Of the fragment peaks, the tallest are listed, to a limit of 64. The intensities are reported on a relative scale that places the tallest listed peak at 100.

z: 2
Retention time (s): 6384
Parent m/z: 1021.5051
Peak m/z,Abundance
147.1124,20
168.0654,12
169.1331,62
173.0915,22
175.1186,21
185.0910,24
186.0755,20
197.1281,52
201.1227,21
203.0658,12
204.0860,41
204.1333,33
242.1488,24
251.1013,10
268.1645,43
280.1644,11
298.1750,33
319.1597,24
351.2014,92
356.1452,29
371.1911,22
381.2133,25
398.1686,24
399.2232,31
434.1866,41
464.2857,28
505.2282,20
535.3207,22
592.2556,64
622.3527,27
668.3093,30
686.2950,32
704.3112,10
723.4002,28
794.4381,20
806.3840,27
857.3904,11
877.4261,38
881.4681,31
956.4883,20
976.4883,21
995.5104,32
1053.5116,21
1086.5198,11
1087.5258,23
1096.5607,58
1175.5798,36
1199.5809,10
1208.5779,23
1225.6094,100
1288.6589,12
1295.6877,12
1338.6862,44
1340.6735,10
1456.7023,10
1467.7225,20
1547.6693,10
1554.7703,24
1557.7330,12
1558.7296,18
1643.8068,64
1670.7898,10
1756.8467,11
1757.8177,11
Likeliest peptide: ATLSDSEIETNSATSAIFGK
P(correct): 99%
Alternatives: none found
Modifications: none; Chemical formula: C86H140N22O35; Monoisotopic mass: 2040.9851 Da; Cleavages seen: 16 of 19; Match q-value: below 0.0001; Protein's organism: Mus musculus; Measured neutral mass: 2040.996 Da; Order not fixed by the main ion series: A1-T2, L3-D5
Fragment annotation: y1 = 147.1124, y2 = 204.1333, y3 = 351.2014, y4 = 464.2857, y5 = 535.3207, y6 = 622.3527, y7 = 723.4002, y8 = 794.4381, y9 = 881.4681, y10 = 995.5104, y11 = 1096.5607, y12 = 1225.6094, y13 = 1338.6862, y14 = 1467.7225, y15 = 1554.7703, b2 = 173.0915, b7 = 704.3112, y12-NH3 = 1208.5779, b3-H2O = 268.1645, b7-H2O = 686.2950, int. LS = 201.1227, int. SD = 203.0658

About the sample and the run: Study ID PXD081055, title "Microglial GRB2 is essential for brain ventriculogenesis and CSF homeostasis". Organism of origin: Mus musculus. Sample details: material: whole brain; genotype: wild type (Grb2 fl/fl control). Cleaved with trypsin. The instrument in this experiment was Q Exactive Plus; ions were fragmented by HCD.